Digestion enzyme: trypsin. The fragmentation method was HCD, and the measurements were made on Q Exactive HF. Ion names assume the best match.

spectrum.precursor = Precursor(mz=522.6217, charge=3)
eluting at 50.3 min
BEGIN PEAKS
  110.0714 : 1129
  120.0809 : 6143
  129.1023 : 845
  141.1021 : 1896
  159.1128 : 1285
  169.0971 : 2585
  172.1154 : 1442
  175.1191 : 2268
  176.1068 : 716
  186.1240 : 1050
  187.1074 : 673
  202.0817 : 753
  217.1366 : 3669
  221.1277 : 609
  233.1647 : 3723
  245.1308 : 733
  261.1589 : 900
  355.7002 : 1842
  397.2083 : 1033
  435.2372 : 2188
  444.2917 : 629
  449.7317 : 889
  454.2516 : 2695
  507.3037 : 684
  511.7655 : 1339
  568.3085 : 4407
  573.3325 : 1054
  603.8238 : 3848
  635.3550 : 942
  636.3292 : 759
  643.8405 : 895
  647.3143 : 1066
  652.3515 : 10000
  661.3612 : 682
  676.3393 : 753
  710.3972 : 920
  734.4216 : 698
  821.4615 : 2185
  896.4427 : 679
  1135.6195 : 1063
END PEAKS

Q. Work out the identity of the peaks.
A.
175.12 → y1
507.30 → y4
635.36 → y5
734.42 → y6
821.46 → y7
1135.62 → y10
568.31 → y10++
661.36 → y12++
245.13 → b2
652.35 → y12-H2O++
217.14 → a2
159.11 → internal-SV-CO
169.10 → internal-SV-H2O
186.12 → internal-GK
187.11 → internal-SV
202.08 → internal-SN
120.08 → immonium F

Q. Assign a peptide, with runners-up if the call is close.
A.
1. MLSVSNLSVQFGKR [99%]